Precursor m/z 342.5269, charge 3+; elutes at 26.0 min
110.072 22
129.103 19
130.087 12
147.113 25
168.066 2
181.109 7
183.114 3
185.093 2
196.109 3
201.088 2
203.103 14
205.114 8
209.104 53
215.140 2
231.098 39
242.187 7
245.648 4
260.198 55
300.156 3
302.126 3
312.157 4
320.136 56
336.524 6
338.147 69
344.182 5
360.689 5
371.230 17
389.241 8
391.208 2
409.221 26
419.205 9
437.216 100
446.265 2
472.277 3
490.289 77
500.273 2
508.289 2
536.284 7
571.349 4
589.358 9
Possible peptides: {"HAEVVTELK": "near certain"}
Mods: none | Monoisotopic mass: 1024.5553 Da | Backbone bonds with an ion: 7 of 8 | Species: Homo sapiens | Observed mass: 1024.559 Da | Residues whose order the peaks leave open: H1-A2
Interpreted peaks: 147.113 y1+, 260.198 y2+, 389.241 y3+, 490.289 y4+, 245.648 y4++, 589.358 y5+, 209.104 b2+, 338.147 b3+, 437.216 b4+, 536.284 b5+, 129.103 y1-H2O+, 130.087 y1-NH3+, 242.187 y2-H2O+, 371.230 y3-H2O+, 472.277 y4-H2O+, 571.349 y5-H2O+, 320.136 b3-H2O+, 419.205 b4-H2O+, 181.109 a2+, 409.221 a4+, 508.289 a5+, 336.524 p-H2O+++, 201.088 internal-AE, 203.103 internal-TE-CO, 231.098 internal-TE, 300.156 internal-AEV, 344.182 internal-TEL, 110.072 imm. H

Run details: Sample origin: Homo sapiens. The proteins had been digested by trypsin. For these spectra the fragmentation method was HCD.